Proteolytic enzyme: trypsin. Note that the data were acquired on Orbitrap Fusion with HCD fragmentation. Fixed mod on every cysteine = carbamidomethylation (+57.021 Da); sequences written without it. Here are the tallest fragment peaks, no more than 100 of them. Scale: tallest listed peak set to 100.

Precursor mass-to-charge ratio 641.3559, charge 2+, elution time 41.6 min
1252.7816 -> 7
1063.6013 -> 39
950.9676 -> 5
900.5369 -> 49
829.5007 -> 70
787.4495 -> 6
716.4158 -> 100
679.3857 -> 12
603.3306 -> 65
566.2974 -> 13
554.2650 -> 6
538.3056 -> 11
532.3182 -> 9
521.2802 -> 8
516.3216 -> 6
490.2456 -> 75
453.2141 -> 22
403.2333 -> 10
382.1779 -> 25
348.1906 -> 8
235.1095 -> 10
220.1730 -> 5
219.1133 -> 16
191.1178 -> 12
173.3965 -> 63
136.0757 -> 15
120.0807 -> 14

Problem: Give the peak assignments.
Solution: {"imm(F)": 120.08, "imm(Y)": 136.08, "a2": 191.12, "b2": 219.11, "internal-AY": 235.11, "internal-YAL": 348.19, "b3": 382.18, "b4": 453.21, "y4": 490.25, "a5": 538.31, "b5": 566.30, "y5": 603.33, "b6": 679.39, "y6": 716.42, "y7": 829.50, "y8": 900.54, "y9": 1063.60}

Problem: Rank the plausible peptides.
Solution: FAYALLLPSMR - near certain, 99%

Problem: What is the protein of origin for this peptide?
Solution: Purine efflux pump PbuE (pbuE, A0A0D8FRU6), residues 31 to 41.